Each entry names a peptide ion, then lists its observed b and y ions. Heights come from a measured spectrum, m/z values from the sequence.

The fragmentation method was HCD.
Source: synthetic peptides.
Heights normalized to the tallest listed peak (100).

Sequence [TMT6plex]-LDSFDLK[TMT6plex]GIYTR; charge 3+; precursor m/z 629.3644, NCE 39
pk 175.119 56 [y1]
pk 276.167 6 [y2]
pk 343.254 19 [b1]
pk 439.230 8 [y3]
pk 458.281 42 [b2]
pk 483.800 6 [y6++]
pk 540.342 100 [y7++]
pk 545.313 12 [b3]
pk 552.314 2 [y4]
pk 597.856 5 [y8++]
pk 609.336 12 [y5]
pk 639.379 15 [b7++]
pk 667.890 36 [b8++]
pk 671.390 3 [y9++]
pk 692.382 4 [b4]
pk 714.906 28 [y10++]
pk 724.432 16 [b9++]
pk 772.420 11 [y11++]
pk 805.963 8 [b10++]
pk 807.409 35 [b5]
pk 856.487 12 [b11++]
pk 920.493 3 [b6]
pk 966.593 1 [y6]
pk 1079.677 1 [y7]

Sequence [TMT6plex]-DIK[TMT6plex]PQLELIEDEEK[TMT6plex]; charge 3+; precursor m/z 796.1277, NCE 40
pk 345.197 28 [b1]
pk 376.276 29 [y1]
pk 408.273 20 [b3++]
pk 456.800 3 [b4++]
pk 458.281 11 [b2]
pk 505.318 17 [y2]
pk 520.829 37 [b5++]
pk 577.371 21 [b6++]
pk 634.361 30 [y3]
pk 641.892 100 [b7++]
pk 698.434 42 [b8++]
pk 749.388 23 [y4]
pk 754.976 12 [b9++]
pk 815.539 13 [b3]
pk 819.498 7 [b10++]
pk 877.011 9 [b11++]
pk 878.430 34 [y5]
pk 965.051 2 [y12++]
pk 991.515 18 [y6]
pk 1006.054 2 [b13++]
pk 1021.593 5 [y13++]
pk 1040.651 2 [b5]
pk 1104.599 10 [y7]
pk 1153.734 2 [b6]
pk 1233.641 7 [y8]
pk 1282.777 4 [b7]
pk 1346.725 3 [y9]
pk 1571.837 7 [y11]

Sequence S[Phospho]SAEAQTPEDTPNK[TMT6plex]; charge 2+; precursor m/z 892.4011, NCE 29
pk 326.075 4 [b3]
pk 376.276 7 [y1]
pk 455.117 6 [b4]
pk 515.274 15 [y7++]
pk 565.798 7 [y8++]
pk 587.371 39 [y3]
pk 688.419 23 [y4]
pk 755.261 5 [b7]
pk 803.446 8 [y5]
pk 1029.541 100 [y7]
pk 1130.589 29 [y8]
pk 1258.648 7 [y9]
pk 1329.685 5 [y10]

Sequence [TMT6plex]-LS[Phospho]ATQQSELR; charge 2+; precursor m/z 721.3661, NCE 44
pk 175.119 100 [y1]
pk 288.203 75 [y2]
pk 343.254 37 [b1]
pk 417.246 4 [y3]
pk 504.278 10 [y4]
pk 632.336 5 [y5]
pk 760.395 5 [y6]
pk 861.442 6 [y7]
pk 932.480 7 [y8]

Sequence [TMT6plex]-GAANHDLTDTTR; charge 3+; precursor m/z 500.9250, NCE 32
pk 175.119 17 [y1]
pk 276.167 2 [y2]
pk 340.688 26 [b5++]
pk 353.690 8 [y6++]
pk 358.229 6 [b2]
pk 377.214 26 [y3]
pk 398.201 100 [b6++]
pk 429.266 11 [b3]
pk 454.743 11 [b7++]
pk 479.733 16 [y8++]
pk 492.241 15 [y4]
pk 543.309 79 [b4]
pk 562.780 5 [b9++]
pk 593.289 49 [y5]
pk 706.373 53 [y6]
pk 821.400 46 [y7]

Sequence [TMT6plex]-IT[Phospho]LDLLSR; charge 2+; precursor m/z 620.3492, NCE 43
pk 175.119 65 [y1]
pk 262.151 10 [y2]
pk 343.254 31 [b1]
pk 375.235 8 [y3]
pk 488.319 100 [y4]
pk 603.346 6 [y5]
pk 716.430 15 [y6]
pk 752.379 12 [b4]
pk 865.463 3 [b5]

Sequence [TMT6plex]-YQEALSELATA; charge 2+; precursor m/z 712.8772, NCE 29
pk 191.103 39 [y2]
pk 262.140 7 [y3]
pk 375.224 2 [y4]
pk 393.234 1 [b1]
pk 521.292 3 [b2]
pk 650.335 9 [b3]
pk 721.372 40 [b4]
pk 834.456 52 [b5]
pk 921.488 17 [b6]
pk 1032.521 10 [y10]
pk 1050.531 100 [b7]
pk 1163.615 32 [b8]
pk 1234.652 22 [b9]

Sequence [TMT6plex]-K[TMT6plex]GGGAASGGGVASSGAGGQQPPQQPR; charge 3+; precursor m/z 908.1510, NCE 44
pk 175.119 14 [y1]
pk 272.172 31 [y2]
pk 294.218 2 [b1++]
pk 313.174 5 [y5++]
pk 322.728 1 [b2++]
pk 351.239 3 [b3++]
pk 361.701 5 [y6++]
pk 379.750 13 [b4++]
pk 400.230 8 [y3]
pk 415.268 26 [b5++]
pk 450.787 27 [b6++]
pk 494.303 25 [b7++]
pk 522.814 34 [b8++]
pk 528.289 7 [y4]
pk 551.324 67 [b9++]
pk 579.835 100 [b10++]
pk 587.428 20 [b1]
pk 625.342 35 [y5]
pk 629.369 24 [b11++]
pk 644.450 5 [b2]
pk 664.888 12 [b12++]
pk 701.471 5 [b3]
pk 708.404 4 [b13++]
pk 722.394 80 [y6]
pk 758.492 11 [b4]
pk 780.431 2 [b15++]
pk 829.530 18 [b5]
pk 850.453 8 [y7]
pk 900.567 14 [b6]
pk 978.512 3 [y8]
pk 987.599 7 [b7]
pk 1035.533 6 [y9]
pk 1044.620 6 [b8]
pk 1092.554 15 [y10]
pk 1101.642 13 [b9]
pk 1158.663 28 [b10]
pk 1163.592 5 [y11]
pk 1220.613 10 [y12]
pk 1257.732 7 [b11]
pk 1307.645 9 [y13]
pk 1328.769 3 [b12]
pk 1394.677 10 [y14]
pk 1415.801 1 [b13]
pk 1465.714 7 [y15]